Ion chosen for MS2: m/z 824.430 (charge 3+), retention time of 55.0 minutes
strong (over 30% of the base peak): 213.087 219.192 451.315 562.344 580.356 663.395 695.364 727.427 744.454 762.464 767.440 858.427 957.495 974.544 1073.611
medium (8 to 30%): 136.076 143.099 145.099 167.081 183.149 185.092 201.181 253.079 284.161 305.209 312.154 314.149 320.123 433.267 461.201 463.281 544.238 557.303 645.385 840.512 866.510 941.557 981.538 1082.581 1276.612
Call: (+304.21)-QFDYVFGDLTDVPISPTPR
Reliability: 0.99
Not ruled out: none
Modifications: an iTRAQ 8-plex tag on the N-terminus
Formula: C107[13C]7H171N26[15N]O34
Monoisotopic mass: 2470.2687 Da
Bonds covered: 10 of 18
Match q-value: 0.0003
Measured neutral mass: 2470.268 Da
What each peak is: y7 767.440; b5 957.495; b4 858.427; b3 695.364; int(DVP) 312.154; b8 1276.612; y5 557.303; int(FGD) 320.123; Imm-Y 136.076; y8 866.510; b1 433.267; y9 981.538; y10 1082.581

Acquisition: The sample material stems from Penaeus vannamei. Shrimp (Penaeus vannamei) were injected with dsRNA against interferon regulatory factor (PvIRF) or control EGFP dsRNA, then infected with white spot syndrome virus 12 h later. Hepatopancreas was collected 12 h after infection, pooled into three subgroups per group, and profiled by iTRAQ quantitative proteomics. Sample details: material: hepatopancreas; treatment: white spot syndrome virus infection; time: 12 h post infection. Digestion protease: trypsin. Instrument of acquisition: Q Exactive HF.